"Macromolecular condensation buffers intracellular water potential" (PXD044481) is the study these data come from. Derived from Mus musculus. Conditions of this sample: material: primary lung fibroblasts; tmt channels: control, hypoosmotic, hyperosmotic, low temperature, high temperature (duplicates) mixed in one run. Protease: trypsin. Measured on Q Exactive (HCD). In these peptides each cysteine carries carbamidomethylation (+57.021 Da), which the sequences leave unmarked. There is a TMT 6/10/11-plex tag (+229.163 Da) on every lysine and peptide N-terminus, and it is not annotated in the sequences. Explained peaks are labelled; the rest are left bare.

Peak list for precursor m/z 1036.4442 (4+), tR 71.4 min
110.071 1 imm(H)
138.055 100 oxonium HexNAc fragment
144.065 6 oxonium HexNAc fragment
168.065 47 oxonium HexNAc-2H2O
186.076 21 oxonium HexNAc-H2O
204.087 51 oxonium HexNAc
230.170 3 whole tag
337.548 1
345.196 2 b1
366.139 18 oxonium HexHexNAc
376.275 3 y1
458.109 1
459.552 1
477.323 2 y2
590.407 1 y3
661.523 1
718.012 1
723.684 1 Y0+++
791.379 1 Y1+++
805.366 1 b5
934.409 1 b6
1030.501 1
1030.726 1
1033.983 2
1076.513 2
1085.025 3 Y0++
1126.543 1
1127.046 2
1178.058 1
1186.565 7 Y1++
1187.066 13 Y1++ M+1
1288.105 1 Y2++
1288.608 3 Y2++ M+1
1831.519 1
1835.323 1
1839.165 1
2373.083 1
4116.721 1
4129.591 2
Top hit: DTCAQECSHFNLTK with an N-glycan of about 1972 Da, composition not settled, taking the precursor as the M+2 isotope peak (confidence 0.90)
Neutral mass: 4141.748 Da